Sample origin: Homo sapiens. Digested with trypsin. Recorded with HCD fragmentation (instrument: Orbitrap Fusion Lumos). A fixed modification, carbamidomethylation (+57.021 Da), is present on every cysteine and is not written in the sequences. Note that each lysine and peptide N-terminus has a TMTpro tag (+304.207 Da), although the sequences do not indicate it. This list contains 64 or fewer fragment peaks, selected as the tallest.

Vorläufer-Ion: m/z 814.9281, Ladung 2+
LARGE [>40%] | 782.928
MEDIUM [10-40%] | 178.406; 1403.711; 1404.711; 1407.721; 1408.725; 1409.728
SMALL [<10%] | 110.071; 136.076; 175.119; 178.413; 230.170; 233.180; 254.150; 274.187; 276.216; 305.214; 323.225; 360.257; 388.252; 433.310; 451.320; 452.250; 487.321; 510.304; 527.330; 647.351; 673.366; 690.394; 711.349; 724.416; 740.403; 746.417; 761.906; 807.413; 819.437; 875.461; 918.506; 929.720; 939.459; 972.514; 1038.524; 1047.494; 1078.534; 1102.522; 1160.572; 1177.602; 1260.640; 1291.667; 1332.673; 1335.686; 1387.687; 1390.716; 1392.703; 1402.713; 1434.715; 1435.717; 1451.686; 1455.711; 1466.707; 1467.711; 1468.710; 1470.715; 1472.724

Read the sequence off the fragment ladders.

Charge 2+ and m/z 814.9281 put the neutral mass of the precursor at 1627.842 Da.

With water plus a proton (19.018) as the starting point, the y ladder from the C-terminus reads:
y1 175.119: +156.101 = R
y2 274.187: +99.068 = V
y? 527.330: +253.143 = possibly P + R (order not shown)
y? 690.394: +163.064 = Y
y? 819.437: +129.043 = E
y? 918.506: +99.069 = V
y? 1078.534: +160.028 = C(+57.02)
y? 1177.602: +99.068 = V
Taking the last y ion from MH+ leaves 451.25 = M(+15.99) with the terminal +304.21

b fragments, read from the N-terminus, starting with one proton (1.007):
b1 452.250: +451.243 = M(+15.99) with the terminal +304.21
b3 711.349: +259.099 = possibly C(+57.02) + V, or M + Q (order not shown)
b5 939.459: +228.110 = possibly D + L/I, or E + V, or M + P (order not shown)
b6 1102.522: +163.063 = Y

Sequence with mass gaps: M(ox)VCVEY[253.143 Da]VR.

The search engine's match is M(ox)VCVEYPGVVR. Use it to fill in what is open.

253.143: PGV, 253.143 by calculation
Peptide mass: 1627.839 Da (calculated).

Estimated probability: 99%
Peak identities:
782.928  precursor-CH4SO++
690.394  y6
1177.602  y10
1078.534  y9
875.461  b5-CH4SO
175.119  y1
939.459  b5
1038.524  b6-CH4SO
305.214  intact tag
527.330  y5
510.304  y5-NH3
1102.522  b6
918.506  y8
452.250  b1
487.321  b2-CH4SO
136.076  imm. Y
711.349  b3
647.351  b3-CH4SO
819.437  y7
673.366  y6-NH3
746.417  b4-CH4SO
1291.667  b9-CH4SO
274.187  y2
1160.572  y10-NH3